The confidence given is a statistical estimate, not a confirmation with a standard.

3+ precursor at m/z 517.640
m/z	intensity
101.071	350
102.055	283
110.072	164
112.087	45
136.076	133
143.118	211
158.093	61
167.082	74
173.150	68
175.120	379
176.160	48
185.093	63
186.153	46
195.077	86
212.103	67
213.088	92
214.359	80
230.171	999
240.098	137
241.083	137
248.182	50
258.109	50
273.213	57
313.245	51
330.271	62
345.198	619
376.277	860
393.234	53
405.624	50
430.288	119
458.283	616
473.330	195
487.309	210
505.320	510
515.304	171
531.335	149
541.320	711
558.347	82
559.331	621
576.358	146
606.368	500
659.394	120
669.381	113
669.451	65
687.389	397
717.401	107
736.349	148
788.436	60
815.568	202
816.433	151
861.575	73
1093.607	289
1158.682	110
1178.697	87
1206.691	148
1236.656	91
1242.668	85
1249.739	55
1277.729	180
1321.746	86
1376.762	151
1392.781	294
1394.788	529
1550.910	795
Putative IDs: {"(tmt)-YGGNDK(tmt)IAVR": "90%"}
Monoisotopic mass: 1549.8982 Da; Matched intensity: 27%; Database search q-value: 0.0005; From protein: Intracellular hyaluronan-binding protein 4 (HABP4, Q5JVS0); Location: 219-228; Organism: Homo sapiens; Precursor neutral mass: 1549.898 Da; Residues the ladder does not order: G2-D5
Fragment matches: 175.12 is y1; 815.57 is y5; 1158.68 is y9; 393.23 is b1; 736.35 is b5; 1093.61 is b6; 1206.69 is b7; 1277.73 is b8; 158.09 is y1-NH3; 1178.70 is a7; 1249.74 is a8; 1550.91 is parent; 112.09 is imm R-NH3; 136.08 is imm Y; 230.17 is intact tag

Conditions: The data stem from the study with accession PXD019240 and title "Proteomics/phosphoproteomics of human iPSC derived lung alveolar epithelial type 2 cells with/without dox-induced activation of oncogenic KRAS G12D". The sample was prepared from Homo sapiens. Proteolysis: trypsin. The instrument used was Q Exactive HF-X. These are deconvoluted peaks, so an ion of higher charge, the precursor included, can appear at its 1+ m/z.